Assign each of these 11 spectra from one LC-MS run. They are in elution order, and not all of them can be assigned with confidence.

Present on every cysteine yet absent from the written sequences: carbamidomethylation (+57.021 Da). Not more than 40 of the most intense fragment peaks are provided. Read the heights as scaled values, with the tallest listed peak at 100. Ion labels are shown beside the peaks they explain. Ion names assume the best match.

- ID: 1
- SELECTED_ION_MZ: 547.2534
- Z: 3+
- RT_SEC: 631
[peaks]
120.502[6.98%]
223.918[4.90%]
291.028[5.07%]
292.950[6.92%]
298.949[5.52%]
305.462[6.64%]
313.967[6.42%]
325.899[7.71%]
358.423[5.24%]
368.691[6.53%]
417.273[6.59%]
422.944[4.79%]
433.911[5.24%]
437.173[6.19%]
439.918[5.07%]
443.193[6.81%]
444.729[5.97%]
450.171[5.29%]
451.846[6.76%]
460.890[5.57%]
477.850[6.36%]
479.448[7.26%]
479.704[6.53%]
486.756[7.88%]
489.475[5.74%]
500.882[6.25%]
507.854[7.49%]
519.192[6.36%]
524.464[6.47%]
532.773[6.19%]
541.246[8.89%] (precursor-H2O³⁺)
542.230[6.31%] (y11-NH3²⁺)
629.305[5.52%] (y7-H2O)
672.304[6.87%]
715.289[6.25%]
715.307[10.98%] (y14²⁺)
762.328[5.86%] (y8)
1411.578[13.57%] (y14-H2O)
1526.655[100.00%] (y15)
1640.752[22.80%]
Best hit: LPSNQHSNDSANGNGK, 60%

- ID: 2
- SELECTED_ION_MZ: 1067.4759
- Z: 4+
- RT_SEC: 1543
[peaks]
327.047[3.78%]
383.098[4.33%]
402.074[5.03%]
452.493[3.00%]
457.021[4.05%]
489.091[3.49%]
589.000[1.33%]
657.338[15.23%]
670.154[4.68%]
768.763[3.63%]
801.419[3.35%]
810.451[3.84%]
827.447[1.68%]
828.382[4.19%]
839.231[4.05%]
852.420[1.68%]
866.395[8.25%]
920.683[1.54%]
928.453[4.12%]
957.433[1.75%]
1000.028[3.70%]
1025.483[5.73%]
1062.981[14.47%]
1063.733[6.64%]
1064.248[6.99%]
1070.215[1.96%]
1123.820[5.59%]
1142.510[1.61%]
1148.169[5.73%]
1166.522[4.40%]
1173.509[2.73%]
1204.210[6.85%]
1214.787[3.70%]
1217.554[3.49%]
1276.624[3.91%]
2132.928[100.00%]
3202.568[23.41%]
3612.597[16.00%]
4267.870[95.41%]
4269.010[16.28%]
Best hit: unidentified

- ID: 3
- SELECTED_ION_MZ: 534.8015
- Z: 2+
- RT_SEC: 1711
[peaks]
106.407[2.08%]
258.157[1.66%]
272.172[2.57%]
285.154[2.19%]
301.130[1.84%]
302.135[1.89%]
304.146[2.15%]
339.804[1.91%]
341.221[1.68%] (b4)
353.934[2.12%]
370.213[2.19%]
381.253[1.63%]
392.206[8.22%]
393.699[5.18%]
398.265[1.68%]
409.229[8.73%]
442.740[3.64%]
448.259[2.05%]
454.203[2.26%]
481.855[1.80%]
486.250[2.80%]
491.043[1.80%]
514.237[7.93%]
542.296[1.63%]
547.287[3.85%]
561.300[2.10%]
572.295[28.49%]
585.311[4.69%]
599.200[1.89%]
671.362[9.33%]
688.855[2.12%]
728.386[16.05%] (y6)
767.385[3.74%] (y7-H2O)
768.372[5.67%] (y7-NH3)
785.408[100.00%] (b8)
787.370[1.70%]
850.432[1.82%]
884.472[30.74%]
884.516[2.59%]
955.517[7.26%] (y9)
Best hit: ILGGFAPEHK, 30%

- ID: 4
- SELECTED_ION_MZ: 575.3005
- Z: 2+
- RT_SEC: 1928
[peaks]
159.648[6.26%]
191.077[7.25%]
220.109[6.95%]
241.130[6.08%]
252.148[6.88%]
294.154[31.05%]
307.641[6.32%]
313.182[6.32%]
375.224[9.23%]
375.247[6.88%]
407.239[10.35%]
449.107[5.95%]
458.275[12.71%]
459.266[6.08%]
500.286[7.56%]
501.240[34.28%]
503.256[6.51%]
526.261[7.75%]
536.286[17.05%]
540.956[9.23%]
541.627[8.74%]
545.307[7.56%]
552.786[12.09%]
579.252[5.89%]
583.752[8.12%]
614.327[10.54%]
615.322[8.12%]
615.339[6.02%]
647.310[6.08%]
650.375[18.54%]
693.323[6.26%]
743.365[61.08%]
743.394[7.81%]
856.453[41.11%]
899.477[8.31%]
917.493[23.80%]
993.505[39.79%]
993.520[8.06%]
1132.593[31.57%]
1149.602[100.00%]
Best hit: unassigned

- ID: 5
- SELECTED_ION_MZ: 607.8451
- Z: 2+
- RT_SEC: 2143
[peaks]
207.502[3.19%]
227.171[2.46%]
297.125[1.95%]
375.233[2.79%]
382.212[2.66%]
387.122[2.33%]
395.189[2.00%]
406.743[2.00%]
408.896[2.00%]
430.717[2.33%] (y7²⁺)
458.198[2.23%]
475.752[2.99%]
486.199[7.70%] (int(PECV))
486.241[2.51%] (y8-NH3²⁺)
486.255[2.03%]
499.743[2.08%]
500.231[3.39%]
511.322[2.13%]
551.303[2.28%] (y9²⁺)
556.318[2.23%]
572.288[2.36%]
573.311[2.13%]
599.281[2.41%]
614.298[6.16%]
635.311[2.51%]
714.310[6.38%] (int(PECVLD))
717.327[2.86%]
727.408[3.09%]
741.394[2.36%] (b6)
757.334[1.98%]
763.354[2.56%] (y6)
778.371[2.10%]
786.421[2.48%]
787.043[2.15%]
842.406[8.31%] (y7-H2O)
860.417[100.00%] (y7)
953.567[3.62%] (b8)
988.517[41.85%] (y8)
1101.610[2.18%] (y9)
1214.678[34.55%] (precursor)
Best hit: LLKPECVLDK, 99%

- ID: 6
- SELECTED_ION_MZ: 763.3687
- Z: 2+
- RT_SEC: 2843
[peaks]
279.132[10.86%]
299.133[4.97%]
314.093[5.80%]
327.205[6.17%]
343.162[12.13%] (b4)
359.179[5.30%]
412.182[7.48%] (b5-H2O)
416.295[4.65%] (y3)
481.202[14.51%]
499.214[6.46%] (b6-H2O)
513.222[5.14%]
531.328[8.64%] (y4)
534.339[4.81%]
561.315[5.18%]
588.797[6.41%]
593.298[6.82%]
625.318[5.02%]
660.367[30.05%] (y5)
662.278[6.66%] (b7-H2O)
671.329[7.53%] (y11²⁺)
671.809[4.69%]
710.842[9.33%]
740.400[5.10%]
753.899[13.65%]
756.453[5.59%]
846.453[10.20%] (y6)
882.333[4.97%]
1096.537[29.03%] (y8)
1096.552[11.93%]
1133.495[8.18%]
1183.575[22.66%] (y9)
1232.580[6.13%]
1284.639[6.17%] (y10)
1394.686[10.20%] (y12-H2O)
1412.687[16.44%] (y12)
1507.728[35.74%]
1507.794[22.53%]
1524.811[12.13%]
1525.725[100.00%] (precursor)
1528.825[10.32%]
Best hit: [+42.0106]-AAGTSSYWEDLRK, 99%

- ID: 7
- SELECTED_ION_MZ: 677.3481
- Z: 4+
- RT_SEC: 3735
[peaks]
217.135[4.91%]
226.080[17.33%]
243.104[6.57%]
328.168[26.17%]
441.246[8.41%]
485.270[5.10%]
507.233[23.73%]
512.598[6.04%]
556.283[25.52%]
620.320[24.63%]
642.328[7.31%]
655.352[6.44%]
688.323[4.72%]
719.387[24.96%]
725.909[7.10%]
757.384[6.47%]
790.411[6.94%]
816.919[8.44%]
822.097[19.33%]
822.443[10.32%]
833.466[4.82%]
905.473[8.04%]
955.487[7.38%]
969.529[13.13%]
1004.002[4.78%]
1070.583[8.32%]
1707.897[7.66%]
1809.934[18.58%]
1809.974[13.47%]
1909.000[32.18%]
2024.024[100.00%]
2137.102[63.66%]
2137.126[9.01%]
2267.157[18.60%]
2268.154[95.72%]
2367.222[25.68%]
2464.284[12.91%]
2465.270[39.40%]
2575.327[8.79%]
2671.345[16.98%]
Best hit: unassigned

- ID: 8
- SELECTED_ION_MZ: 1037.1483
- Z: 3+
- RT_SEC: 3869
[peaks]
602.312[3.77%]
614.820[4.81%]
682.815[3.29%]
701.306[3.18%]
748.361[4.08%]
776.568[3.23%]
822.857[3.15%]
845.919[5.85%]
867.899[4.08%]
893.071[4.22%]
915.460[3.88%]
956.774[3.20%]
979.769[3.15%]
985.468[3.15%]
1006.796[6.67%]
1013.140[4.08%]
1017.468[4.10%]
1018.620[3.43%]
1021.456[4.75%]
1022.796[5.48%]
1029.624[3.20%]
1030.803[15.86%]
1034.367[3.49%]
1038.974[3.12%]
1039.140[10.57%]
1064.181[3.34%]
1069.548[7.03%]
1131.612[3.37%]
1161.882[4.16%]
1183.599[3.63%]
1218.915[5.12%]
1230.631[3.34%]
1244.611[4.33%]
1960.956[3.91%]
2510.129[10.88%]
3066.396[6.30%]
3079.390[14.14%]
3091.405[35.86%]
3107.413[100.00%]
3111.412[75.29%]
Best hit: no reliable match

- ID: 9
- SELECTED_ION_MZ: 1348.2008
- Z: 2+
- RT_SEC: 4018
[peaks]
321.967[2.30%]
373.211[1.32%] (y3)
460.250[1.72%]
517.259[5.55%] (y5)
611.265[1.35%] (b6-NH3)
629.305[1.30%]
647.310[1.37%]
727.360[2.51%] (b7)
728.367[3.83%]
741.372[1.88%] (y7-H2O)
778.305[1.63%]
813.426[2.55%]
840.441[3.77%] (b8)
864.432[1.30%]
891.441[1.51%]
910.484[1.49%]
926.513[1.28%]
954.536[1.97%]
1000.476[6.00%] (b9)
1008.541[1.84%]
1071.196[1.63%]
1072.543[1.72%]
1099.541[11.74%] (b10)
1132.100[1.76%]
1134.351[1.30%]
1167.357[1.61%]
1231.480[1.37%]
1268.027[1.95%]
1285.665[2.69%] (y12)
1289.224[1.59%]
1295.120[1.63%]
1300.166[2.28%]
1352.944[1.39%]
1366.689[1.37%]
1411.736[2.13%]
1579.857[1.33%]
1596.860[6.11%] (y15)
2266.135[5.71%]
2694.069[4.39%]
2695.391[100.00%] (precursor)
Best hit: VVQEGDVLCVPTIGQVEILEGSPEK, 90%

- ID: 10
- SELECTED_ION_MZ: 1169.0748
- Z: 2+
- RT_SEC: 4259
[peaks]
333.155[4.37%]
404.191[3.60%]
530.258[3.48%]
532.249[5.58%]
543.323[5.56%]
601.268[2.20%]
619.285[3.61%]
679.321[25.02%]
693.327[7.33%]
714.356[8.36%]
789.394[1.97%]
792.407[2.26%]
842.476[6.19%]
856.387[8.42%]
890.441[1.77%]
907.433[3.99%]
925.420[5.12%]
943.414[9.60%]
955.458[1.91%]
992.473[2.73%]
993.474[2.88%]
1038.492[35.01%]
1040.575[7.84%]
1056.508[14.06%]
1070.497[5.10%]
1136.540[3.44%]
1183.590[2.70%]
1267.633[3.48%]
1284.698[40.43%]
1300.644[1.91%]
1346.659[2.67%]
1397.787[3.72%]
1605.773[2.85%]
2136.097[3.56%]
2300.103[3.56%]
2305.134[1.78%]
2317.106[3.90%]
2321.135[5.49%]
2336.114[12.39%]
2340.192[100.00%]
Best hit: unidentified

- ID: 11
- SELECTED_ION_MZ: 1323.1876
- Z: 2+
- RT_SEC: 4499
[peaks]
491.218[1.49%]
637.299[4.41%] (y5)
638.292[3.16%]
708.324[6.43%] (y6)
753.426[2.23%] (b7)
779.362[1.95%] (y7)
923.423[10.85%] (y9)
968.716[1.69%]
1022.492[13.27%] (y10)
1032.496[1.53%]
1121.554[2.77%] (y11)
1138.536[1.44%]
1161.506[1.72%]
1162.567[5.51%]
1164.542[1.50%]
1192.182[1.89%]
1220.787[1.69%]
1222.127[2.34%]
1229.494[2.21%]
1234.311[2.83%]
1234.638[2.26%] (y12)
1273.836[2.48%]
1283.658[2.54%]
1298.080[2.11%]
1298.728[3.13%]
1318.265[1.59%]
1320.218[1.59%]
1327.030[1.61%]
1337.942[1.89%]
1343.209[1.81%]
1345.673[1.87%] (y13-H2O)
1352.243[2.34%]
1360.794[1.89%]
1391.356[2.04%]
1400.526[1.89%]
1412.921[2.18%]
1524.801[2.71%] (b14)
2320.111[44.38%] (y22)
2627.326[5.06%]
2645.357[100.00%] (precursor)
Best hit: VLLPLGCLSEAEELVVGSAAFGEER, 90%

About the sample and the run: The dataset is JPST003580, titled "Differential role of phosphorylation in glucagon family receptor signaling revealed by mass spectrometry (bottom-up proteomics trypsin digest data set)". The sample material stems from Homo sapiens. Sample conditions: strain: FreeStyle 293-F; material: cells; treatment: biotinylated GCGR agonist; dose: 1 µM; time: 10 min. Digestion: trypsin.